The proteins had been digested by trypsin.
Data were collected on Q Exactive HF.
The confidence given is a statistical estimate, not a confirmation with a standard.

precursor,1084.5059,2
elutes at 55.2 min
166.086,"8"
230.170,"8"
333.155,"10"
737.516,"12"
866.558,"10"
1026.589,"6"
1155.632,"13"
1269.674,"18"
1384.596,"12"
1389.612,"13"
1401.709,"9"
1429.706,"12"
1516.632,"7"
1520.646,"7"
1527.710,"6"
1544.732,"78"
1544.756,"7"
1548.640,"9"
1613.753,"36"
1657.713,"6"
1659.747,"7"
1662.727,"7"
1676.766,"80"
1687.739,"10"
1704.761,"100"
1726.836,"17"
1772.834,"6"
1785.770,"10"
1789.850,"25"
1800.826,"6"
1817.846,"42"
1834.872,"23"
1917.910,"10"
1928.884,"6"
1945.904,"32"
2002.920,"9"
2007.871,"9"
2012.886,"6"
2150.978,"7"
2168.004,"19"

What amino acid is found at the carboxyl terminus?
F, phenylalanine.

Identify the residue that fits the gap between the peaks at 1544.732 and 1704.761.
The difference is 160.029, which corresponds to cysteine (C) with carbamidomethylation, residue mass 160.031.

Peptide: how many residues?
It contains 12 residues.

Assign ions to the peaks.
1704.761 b(8); 1676.766 a(8); 1544.732 b(7); 1817.846 b(9); 1945.904 b(10); 1789.850 a(9); 2168.004 p; 1269.674 b(5); 1155.632 b(4); 737.516 b(1); 1429.706 b(6); 333.155 y(3)-H2O; 866.558 b(2); 1687.739 b(8)-NH3; 1917.910 a(10); 1401.709 a(6); 2002.920 b(11); 166.086 y(1); 1928.884 b(10)-NH3; 1527.710 b(7)-NH3; 1026.589 b(3); 1800.826 b(9)-NH3

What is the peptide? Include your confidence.
  (tmtpro)-K(tmtpro)EC(cam)ENC(cam)DC(cam)LQGF (confidence 0.99)

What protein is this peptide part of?
Tubulin beta-3 chain (Tubb3, Q4QRB4), residues 122 to 133.